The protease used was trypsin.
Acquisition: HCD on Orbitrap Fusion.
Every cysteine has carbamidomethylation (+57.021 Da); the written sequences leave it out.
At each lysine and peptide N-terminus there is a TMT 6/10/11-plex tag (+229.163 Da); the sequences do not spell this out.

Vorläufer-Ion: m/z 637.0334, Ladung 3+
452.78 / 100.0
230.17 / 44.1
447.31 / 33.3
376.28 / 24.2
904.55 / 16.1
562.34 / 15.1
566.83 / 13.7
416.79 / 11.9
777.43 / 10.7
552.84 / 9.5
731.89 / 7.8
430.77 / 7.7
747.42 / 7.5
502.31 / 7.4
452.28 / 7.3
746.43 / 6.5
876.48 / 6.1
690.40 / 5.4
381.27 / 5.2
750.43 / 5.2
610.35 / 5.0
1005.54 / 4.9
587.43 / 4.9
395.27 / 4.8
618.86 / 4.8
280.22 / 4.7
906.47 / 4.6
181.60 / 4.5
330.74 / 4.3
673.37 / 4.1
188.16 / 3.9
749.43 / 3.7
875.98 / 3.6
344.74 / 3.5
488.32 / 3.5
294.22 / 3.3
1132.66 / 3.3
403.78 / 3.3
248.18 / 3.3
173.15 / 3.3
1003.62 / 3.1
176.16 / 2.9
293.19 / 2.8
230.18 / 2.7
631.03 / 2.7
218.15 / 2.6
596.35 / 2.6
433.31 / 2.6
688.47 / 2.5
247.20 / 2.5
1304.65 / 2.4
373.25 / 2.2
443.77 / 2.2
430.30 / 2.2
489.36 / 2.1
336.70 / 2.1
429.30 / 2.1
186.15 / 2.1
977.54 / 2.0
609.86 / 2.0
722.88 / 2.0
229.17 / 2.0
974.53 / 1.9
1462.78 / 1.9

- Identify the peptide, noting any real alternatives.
  KTTDVESQDAK [very high]

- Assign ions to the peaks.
  y1 +K = 376.28, y2 +A = 447.31, y3 +D = 562.34, y4 +Q = 690.40, y5 +S = 777.43, y6 +E = 906.47, y7 +V = 1005.54, b1 +K = 587.43, b1(2+) = 294.22, b2 +T = 688.47, b2(2+) = 344.74, b3(2+) +T = 395.27, b4 +D = 904.55, b4(2+) = 452.78, b5 +V = 1003.62, b5(2+) = 502.31, b6 +E = 1132.66, b6(2+) = 566.83, b7(2+) +S = 610.35, b9 +QD = 1462.78, b9(2+) = 731.89, y2-H2O = 429.30, y4-NH3 = 673.37, y4-H2O(2+) = 336.70, y10-H2O = 1304.65, b4-H2O(2+) = 443.77, b9-H2O(2+) = 722.88, prec-H2O(3+) = 631.03, cleaved tag = 230.17